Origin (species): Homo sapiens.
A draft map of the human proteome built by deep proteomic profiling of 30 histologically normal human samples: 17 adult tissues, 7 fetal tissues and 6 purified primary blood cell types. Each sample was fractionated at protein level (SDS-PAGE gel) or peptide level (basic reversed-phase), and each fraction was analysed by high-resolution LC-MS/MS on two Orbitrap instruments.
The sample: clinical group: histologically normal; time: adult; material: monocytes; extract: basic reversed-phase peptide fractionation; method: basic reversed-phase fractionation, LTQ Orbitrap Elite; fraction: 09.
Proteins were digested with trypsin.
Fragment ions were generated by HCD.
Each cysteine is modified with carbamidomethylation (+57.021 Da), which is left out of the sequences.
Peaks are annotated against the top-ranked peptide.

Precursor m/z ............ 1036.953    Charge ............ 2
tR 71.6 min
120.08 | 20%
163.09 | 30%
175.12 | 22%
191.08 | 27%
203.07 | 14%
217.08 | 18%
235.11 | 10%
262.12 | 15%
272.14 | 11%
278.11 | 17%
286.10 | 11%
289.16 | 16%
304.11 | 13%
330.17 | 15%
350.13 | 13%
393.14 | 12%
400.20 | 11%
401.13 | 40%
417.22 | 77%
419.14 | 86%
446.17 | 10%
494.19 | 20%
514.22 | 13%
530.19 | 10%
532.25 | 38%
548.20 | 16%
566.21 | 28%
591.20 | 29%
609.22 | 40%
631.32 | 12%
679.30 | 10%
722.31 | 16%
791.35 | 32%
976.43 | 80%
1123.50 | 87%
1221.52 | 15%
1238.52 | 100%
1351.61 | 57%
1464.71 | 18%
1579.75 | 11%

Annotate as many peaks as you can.
1238.52,y10
1123.50,y9
419.14,internal SDTD
976.43,y8
417.22,y3
1351.61,y11
609.22,b5
532.25,y4
791.35,y6
163.09,a1
591.20,b5-18
191.08,b1
175.12,y1
120.08,imm. F
494.19,b4
217.08,internal DT
278.11,b2
289.16,y2
722.31,b6
330.17,internal TDL
203.07,internal SD
304.11,internal SDT
393.14,b3
631.32,y5
272.14,y2-17
286.10,internal SDT-18
400.20,y3-17

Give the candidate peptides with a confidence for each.
(carb)-FSDTDLLDFGQCVDQNR
Confidence: 99%

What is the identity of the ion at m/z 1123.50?
Peak m/z 1123.50 -> y9: the last 9 residues (FGQCVDQNR), charge 1+.